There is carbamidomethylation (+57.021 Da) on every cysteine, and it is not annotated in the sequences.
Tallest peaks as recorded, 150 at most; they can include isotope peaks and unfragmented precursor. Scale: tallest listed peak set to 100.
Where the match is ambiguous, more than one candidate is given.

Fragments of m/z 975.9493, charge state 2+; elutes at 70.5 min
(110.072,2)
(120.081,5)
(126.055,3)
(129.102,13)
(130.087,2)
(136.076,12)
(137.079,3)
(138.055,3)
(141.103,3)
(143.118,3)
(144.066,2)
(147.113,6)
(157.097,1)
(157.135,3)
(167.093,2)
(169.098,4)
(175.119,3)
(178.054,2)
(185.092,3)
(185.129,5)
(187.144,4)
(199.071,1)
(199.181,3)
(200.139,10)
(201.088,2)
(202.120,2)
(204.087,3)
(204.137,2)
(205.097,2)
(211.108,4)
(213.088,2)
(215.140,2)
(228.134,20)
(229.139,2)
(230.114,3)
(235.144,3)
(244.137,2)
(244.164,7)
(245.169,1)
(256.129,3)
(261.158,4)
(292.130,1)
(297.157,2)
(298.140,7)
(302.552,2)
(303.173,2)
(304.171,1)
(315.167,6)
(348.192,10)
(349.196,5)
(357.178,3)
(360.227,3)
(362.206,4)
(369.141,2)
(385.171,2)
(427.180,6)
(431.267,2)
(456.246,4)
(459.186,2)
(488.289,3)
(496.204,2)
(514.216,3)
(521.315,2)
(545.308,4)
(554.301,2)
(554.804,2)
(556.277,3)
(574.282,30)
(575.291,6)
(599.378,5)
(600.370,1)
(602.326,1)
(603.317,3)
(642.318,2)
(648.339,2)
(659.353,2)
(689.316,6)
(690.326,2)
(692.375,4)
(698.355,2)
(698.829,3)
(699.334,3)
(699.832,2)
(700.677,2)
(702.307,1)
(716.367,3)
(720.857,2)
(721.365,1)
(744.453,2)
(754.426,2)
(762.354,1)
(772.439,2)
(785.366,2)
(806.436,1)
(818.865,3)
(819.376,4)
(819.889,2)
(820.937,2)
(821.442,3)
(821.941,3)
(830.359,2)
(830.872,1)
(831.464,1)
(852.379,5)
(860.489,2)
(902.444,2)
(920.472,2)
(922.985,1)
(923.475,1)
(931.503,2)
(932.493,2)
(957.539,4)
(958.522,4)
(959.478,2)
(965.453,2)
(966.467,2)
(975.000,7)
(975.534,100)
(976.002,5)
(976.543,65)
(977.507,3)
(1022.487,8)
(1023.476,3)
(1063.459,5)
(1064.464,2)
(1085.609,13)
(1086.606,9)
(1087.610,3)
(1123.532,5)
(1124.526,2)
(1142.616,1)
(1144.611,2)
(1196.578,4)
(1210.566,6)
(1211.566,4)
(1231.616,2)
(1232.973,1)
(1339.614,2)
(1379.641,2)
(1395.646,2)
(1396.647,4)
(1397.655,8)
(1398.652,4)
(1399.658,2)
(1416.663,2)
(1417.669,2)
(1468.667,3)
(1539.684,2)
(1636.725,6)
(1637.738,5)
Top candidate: NLSPAEESTGLYDPDTNK
Posterior probability: 99%
Modifications: none
Elemental formula: C82H127N21O34
Calculated mass: 1949.8854 Da
Share of listed intensity explained: 30%
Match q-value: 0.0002
Protein: Moesin/ezrin/radixin homolog 1 (GEV33_008956, A0A8J6LA58)
Location: 1607-1624
Neutral mass: 1949.884 Da
Assignments: 574.282 is y5, 228.134 is b2, 129.102 is y1-H2O, 136.076 is Imm-Y, 200.139 is a2, 1022.487 is y9, 298.140 is b3-NH3, 1636.725 is y15, 689.316 is y6, 147.113 is y1, 575.291 is y5 13C, 1210.566 is y11, 315.167 is b3, 1637.738 is y15 13C, 852.379 is y7, 1123.532 is y10, 211.108 is b2-NH3, 362.206 is y3, 261.158 is y2, 1211.566 is y11 13C, 818.865 is y15^2, 1468.667 is y13, 514.216 is internal-PAEES, 137.079 is Imm-Y 13C, 256.129 is internal-SPA, 556.277 is y5-H2O, 1339.614 is y12, 690.326 is y6 13C, 385.171 is internal-SPAE, 297.157 is b3-H2O, 229.139 is b2 13C, 1539.684 is y14, 130.087 is y1-NH3, 1124.526 is y10 13C, 965.453 is y8

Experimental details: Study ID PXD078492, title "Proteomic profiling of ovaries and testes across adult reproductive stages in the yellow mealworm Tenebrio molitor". Species of origin: Tenebrio molitor. The sample: material: ovary; time: 1 days post-eclosion. Proteins were digested with trypsin. For these measurements the instrument was Q Exactive HF and fragmentation was done by HCD.